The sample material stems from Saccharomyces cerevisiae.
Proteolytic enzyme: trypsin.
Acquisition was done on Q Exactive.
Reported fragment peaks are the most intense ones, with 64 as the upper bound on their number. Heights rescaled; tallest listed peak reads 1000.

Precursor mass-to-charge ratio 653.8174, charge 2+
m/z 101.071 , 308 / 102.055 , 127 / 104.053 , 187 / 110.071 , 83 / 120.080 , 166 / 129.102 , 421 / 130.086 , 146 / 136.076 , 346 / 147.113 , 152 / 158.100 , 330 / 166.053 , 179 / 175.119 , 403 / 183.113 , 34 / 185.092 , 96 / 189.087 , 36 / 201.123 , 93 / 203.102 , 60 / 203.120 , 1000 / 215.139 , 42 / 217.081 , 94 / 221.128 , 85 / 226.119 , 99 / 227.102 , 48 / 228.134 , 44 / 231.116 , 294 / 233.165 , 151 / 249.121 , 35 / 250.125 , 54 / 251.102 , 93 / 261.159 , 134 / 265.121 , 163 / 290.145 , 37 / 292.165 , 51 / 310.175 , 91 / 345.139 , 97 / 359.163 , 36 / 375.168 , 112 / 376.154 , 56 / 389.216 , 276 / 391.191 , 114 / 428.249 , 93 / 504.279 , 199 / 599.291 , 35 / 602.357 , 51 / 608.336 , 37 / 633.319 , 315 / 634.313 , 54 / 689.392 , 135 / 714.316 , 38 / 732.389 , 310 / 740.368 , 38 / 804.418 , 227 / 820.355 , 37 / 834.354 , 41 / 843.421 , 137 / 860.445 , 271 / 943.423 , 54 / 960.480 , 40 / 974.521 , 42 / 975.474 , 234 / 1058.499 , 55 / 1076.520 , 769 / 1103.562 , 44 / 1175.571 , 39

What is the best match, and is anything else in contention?
MVTDQVELTDR
Assignment confidence: 0.99

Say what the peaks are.
175.119 [y1] | 290.145 [y2] | 391.191 [y3] | 504.279 [y4] | 633.319 [y5] | 732.389 [y6] | 860.445 [y7] | 975.474 [y8] | 1076.520 [y9] | 231.116 [b2] | 843.421 [y7-NH3] | 1058.499 [y9-H2O] | 203.120 [a2] | 183.113 [int VT-H2O] | 189.087 [int TD-CO] | 201.123 [int VT] | 215.139 [int LT] | 217.081 [int TD] | 228.134 [int QV] | 345.139 [int TDQ] | 101.071 [immonium Q] | 102.055 [immonium E] | 104.053 [immonium M]

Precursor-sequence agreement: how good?
Calculated m/z 653.8190 implies an error of -2.5 ppm.

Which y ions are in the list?
y1, y2, y3, y4, y5, y6, y7, y8 and y9.

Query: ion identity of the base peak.
Peak at m/z 203.120, assigned a2: the first 2 residues (MV), charge 1+, minus CO.

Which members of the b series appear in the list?
b2.